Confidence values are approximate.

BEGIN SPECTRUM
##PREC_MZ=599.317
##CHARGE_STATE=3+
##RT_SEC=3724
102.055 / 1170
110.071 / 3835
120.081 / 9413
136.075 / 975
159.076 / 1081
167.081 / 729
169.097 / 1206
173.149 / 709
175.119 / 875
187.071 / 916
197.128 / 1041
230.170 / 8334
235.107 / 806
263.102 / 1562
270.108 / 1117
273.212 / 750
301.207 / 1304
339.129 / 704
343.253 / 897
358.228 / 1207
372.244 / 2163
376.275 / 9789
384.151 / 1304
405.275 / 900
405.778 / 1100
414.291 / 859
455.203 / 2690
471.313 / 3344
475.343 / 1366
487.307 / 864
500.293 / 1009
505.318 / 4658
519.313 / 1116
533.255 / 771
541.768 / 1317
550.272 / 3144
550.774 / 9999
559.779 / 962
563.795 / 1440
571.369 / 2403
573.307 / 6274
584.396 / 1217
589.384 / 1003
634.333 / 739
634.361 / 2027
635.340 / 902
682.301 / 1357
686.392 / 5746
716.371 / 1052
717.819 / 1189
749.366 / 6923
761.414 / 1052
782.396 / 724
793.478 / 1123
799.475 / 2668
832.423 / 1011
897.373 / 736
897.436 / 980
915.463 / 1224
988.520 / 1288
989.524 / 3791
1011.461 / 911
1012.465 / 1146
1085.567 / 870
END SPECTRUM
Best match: [+229.1629]-LDDILTDM[+15.9949]EEK[+229.1629]
Est. probability: 99%
PTMs: a TMT 6/10/11-plex tag on the N-terminus, oxidation on M8 and a TMT 6/10/11-plex tag on K11 | Calculated mass: 1794.9327 Da | Share of listed intensity explained: 32% | Bond coverage: 7 of 10 | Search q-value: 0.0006 | Precursor neutral mass: 1794.929 Da | Residues the ladder does not order: T6-M8
Peak assignments:
- imm E, 102.055
- intact tag, 230.170
- b1, 343.253
- y1, 376.275
- y2-H2O, 487.307
- y2, 505.318
- b3, 573.307
- y3, 634.361
- b4, 686.392
- b5, 799.475
- y5-CH4SO, 832.423

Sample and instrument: The biological material was derived from Mus musculus. Conditions of this sample: strain: C57BL/6J; material: quadriceps muscle; extract: TiO2 phosphopeptide enrichment (acetyl-lysine flow-through); sex: female; mixed groups: young, aged, aged + Corylin, pooled reference. Peptides were generated by digestion with trypsin. MS used: Orbitrap Fusion Lumos.